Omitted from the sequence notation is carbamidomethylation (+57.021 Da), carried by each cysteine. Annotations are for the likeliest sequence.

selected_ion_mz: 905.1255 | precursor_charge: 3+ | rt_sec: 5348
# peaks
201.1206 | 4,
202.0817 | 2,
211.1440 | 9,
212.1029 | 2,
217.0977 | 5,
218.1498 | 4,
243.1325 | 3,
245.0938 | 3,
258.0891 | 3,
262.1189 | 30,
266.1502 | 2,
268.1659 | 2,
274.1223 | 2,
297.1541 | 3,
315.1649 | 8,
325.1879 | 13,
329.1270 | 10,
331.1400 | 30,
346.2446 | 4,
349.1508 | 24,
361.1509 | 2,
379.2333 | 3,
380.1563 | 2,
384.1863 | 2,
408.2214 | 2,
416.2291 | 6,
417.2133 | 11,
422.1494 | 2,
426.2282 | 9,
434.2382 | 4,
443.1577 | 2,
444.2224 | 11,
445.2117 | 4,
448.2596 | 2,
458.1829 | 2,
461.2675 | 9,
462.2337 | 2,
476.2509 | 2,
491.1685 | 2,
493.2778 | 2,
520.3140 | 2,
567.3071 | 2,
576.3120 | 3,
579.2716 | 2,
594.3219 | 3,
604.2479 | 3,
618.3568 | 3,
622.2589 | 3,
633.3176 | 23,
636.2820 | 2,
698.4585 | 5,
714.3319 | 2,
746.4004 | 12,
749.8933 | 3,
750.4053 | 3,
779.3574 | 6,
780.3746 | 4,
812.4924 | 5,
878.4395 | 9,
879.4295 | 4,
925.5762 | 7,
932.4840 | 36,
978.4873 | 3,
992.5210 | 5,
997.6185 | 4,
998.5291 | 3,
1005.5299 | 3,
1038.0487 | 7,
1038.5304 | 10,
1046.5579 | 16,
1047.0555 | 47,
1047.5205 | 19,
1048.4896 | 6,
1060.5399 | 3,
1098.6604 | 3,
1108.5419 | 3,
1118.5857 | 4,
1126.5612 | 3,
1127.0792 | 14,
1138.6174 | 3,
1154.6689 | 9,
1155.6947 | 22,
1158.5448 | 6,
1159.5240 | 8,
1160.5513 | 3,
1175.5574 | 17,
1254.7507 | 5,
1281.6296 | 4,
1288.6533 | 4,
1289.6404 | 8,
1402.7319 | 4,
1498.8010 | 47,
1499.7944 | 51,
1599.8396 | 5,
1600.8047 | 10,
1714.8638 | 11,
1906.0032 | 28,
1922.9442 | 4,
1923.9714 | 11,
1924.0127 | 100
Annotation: y2-NH3 at 201.1206; internal NS at 202.0817; internal PL at 211.1440; y2 at 218.1498; b2-NH3 at 245.0938; internal CP at 258.0891; b2 at 262.1189; internal PAP at 266.1502; internal LC at 274.1223; internal NSL-H2O at 297.1541; internal NSL at 315.1649; internal PLN at 325.1879; internal CPA at 329.1270; b3-H2O at 331.1400; y3 at 346.2446; b3 at 349.1508; internal SLC at 361.1509; internal PAPL at 379.2333; a4 at 434.2382; b4-H2O at 444.2224; b4-NH3 at 445.2117; y4 at 461.2675; b4 at 462.2337; internal PAPLN at 493.2778; internal PAPLNT at 594.3219; b5-H2O at 604.2479; b5 at 622.2589; y6 at 633.3176; y7 at 746.4004; y13^2 at 749.8933; y8 at 932.4840; y19-NH3^2 at 1038.0487; y19^2 at 1046.5579; y9 at 1047.5205; y20^2 at 1126.5612; y10-NH3 at 1158.5448; y10 at 1175.5574; y11 at 1288.6533; y13 at 1498.8010; y13 iso1 at 1499.7944; y14 at 1599.8396; y17-H2O at 1906.0032; y17 at 1924.0127
Possible peptides:
1. FNSLCPAPLNTPLLQDWLGDDKAK (prob. 0.99)
Modifications: only the fixed ones
Calculated mass: 2712.3581 Da
Matched intensity: 64%
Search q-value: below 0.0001
Source protein: Uncharacterized protein (SMACR_05988, A0A8S8ZXA1)
Position in protein: 188-211
Species: Sordaria macrospora
Observed mass: 2712.355 Da

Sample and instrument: Source species: Sordaria macrospora. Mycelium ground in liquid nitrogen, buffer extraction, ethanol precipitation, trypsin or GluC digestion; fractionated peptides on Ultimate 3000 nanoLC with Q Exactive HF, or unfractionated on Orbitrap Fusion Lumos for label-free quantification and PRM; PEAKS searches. Sample details: strain: R19027 (wild type); genotype: wild type; genome: PRJNA391581; material: mycelium; time: 7 days; medium: BMM liquid medium; method: trypsin digestion, pH 8. Peptides were generated by digestion with trypsin.